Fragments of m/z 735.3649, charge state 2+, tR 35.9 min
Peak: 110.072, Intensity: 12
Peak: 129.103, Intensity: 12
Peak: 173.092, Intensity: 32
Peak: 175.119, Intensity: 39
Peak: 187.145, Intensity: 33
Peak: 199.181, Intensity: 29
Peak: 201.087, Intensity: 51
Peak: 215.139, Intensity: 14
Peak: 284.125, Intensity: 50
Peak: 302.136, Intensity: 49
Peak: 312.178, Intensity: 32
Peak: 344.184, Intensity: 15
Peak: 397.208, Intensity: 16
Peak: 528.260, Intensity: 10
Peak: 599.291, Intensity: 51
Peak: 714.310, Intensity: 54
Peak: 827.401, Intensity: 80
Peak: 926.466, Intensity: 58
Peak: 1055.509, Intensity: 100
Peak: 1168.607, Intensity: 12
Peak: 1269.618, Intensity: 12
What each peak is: y1 +R = 175.119; y2 +H = 312.178; y4 +SE = 528.260; y5 +A = 599.291; y6 +D = 714.310; y7 +L = 827.401; y8 +V = 926.466; y9 +E = 1055.509; y10 +I = 1168.607; y11 +T = 1269.618; b2 +AE = 201.087; b3 +T = 302.136; b3-18 = 284.125; b4-18 = 397.208; a2 = 173.092; internal TI-28 = 187.145; internal TI = 215.139; internal ETI = 344.184; immonium H = 110.072
Candidates, best first:
  AETIEVLDASEHR - secure, 99%
Molecular formula: C61H100N18O24 | Share of listed intensity explained: 95% | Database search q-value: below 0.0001 | Observed mass: 1468.715 Da | Order not shown by the fragments: A1-E2, S10-E11

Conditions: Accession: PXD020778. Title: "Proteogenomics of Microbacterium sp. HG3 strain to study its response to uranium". Biological source: Microbacterium sp. Sample conditions: strain: HG3. Enzyme: trypsin. The instrument used was Q Exactive HF.